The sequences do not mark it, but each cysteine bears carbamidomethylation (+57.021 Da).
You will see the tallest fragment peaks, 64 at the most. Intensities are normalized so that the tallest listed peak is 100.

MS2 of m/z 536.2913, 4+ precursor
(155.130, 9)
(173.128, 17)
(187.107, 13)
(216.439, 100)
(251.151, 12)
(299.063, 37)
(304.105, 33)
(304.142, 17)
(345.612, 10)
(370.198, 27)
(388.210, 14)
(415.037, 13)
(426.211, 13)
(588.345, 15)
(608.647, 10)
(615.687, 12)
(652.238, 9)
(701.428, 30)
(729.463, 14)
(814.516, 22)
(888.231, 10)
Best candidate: HLHFVDVDDLHIITQALR
Probability: 90%
Mods: none | Elemental formula: C97H152N28O27 | Theoretical neutral mass: 2141.1382 Da | Error: -1.0 ppm | Share of listed intensity explained: 27% | Bonds covered: 5 of 17 | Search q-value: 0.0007 | Protein match: von Willebrand factor A domain-containing protein 1 (VWA1, A6QLN9) | Position in protein: 187-204
Fragment assignments:
251.151,b2
370.198,b3-H2O
388.210,b3
588.345,y5
701.428,y6
814.516,y7

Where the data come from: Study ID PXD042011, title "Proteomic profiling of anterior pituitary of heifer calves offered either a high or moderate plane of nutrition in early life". The sample material stems from Bos taurus. Experimental condition: material: anterior pituitary; time: 21 weeks of age. Digested with trypsin. Peptides were fragmented with HCD and the spectra were recorded on Q Exactive HF.